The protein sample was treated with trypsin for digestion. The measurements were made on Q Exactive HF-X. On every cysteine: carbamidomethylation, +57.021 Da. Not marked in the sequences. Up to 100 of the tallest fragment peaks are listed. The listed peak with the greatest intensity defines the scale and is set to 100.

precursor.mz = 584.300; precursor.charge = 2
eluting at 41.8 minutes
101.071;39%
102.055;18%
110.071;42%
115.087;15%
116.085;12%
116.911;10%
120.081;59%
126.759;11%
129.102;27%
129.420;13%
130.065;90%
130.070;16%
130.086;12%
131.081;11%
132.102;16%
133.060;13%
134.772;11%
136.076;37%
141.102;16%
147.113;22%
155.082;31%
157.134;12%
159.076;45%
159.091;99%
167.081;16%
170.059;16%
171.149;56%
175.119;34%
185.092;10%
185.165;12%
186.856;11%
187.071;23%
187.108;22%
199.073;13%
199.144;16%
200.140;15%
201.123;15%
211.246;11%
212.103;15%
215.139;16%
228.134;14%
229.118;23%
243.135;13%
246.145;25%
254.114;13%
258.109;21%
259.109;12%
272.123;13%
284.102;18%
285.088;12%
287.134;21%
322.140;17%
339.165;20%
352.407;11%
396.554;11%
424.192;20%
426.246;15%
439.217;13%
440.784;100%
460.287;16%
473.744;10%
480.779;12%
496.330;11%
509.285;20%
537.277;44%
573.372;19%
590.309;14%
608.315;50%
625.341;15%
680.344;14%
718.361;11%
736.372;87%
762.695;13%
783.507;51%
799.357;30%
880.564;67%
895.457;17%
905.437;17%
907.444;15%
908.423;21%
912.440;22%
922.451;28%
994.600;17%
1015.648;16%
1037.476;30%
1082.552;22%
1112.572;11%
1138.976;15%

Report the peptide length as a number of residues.
The peptide has 10 residues.

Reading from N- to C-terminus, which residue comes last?
Leucine or isoleucine, written L/I.

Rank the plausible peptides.
TGQHLAQWNL (confidence 0.99)

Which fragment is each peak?
101.071 (imm(Q)); 110.071 (imm(H)); 131.081 (a2); 132.102 (y1); 159.076 (b2); 159.091 (imm(W)); 228.134 (y2-H2O); 229.118 (y2-NH3); 246.145 (y2); 287.134 (b3); 424.192 (b4); 509.285 (a5); 537.277 (b5); 590.309 (b6-H2O); 608.315 (b6); 718.361 (b7-H2O); 736.372 (b7); 922.451 (b8)

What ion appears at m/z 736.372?
The peak at m/z 736.372 is assigned to b7, which represents the first 7 residues (TGQHLAQ), charge 1+.

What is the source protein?
Possible exported alanine and valine rich protein (Rv2668, P71965, Mycobacterium tuberculosis), residues 164 to 173.